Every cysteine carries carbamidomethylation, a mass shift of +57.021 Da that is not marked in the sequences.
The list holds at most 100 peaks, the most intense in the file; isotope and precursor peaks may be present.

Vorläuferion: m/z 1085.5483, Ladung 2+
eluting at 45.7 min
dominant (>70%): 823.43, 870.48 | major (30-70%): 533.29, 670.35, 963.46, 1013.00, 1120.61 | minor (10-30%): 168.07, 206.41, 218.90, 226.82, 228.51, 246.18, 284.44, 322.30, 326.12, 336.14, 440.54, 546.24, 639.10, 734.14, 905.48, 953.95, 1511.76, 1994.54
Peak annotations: y2 = 246.18 | y5 = 533.29 | y6 = 670.35 | y10 = 1120.61 | b17-H2O²⁺ = 953.95
Likeliest peptide: SKDNSQNYIHISIHSAEVK [0.90]
Modified residues: none
Formula: C93H148N28O32
Calculated monoisotopic mass: 2169.0814 Da
Share of listed intensity explained: 28%
Cleavages seen: 4 of 18
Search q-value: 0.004
Organism: Salmo salar
Neutral mass: 2169.082 Da
Residues whose order the peaks leave open: S1-I9, H10-I13, S15-E17, V18-K19

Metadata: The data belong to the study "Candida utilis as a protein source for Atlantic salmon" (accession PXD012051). The sample was prepared from Salmo salar. Recorded for this sample: material: blood plasma. The peptides come from proteins digested with trypsin. Instrument of acquisition: Q Exactive.